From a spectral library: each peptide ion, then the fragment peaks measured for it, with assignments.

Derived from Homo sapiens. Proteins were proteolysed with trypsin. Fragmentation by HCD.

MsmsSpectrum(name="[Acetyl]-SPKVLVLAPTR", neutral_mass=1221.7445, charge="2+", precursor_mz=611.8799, mz=[143.118,148.096,157.097,175.119,183.055,185.092,189.123,199.110,201.123,213.158,215.140,219.151,220.113,223.108,229.115,239.095,242.184,254.148,256.202,263.615,268.166,285.009,286.007,299.060,301.057,334.107,353.161,355.069,355.198,356.197,357.068,367.230,373.221,419.197,426.268,444.255,446.272,454.267,484.245,486.042,531.253,557.341,559.355,567.353,568.360,597.264,645.698,656.409,666.414,674.389,678.347,712.582,769.493,868.558,938.483,1038.667,1158.646], intensity=[12,4,4,36,50,5,4,5,11,5,5,5,5,5,6,32,7,5,7,5,13,13,6,26,6,13,8,100,72,12,50,8,12,7,7,23,20,43,10,7,34,41,10,12,28,7,6,54,9,10,7,7,86,63,8,24,9], annotation=["","","","y1","","","","a2","","int VL","","","","","","","","","","","","","","","","","","","b3","y3-NH3","","","y3","","y8-NH3^2","y4","","b4","","","","y5","","b5","","","","y6","b6","","","","y7","y8","","",""])
Est. probability: 85%
Alternatives: SPK[Acetyl]VLVLAPTR, probability 15%